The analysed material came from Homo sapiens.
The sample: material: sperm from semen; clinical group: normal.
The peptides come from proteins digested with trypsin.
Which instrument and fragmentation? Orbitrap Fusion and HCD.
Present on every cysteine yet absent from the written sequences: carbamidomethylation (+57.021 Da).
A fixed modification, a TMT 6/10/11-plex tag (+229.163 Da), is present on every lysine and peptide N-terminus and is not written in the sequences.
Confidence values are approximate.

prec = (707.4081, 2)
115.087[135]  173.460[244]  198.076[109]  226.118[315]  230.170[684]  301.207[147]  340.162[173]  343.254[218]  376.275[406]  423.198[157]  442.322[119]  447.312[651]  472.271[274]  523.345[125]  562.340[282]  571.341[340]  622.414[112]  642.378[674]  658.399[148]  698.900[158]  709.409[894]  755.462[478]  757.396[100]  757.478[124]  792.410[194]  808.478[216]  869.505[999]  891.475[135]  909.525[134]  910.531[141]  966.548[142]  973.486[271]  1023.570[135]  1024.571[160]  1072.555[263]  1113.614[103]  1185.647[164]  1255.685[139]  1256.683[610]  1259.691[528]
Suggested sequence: AFSQEVFK
Est. probability: 90%
Other contenders: nothing close
Mods: only the fixed ones | Formula: C61[13C]8H106N12[15N]2O17 | Calculated mass: 1412.8069 Da | Precursor mass error: -3.7 ppm | Intensity explained: 19% | Backbone bonds with an ion: 5 of 7 | Source protein: Cilia- and flagella-associated protein 44 (CFAP44, Q96MT7) | Organism: Homo sapiens | Order not fixed by the main ion series: S3-E5
Ion assignments:
ion	m/z
tag ion	230.17
b1	301.21
y1	376.28
y2	523.35
y3	622.41
precursor-NH3²⁺	698.90
b5	792.41
b6	891.48
y6	966.55
y7	1113.61
Likely also present: NQVALNPQNTVFDAK (3+), giving y2 447.31, b2 472.27, y3 562.34, b3 571.34, b4 642.38, y4 709.41, b5 755.46, y5 808.48, b6 869.51, y6 909.53, y7 1023.57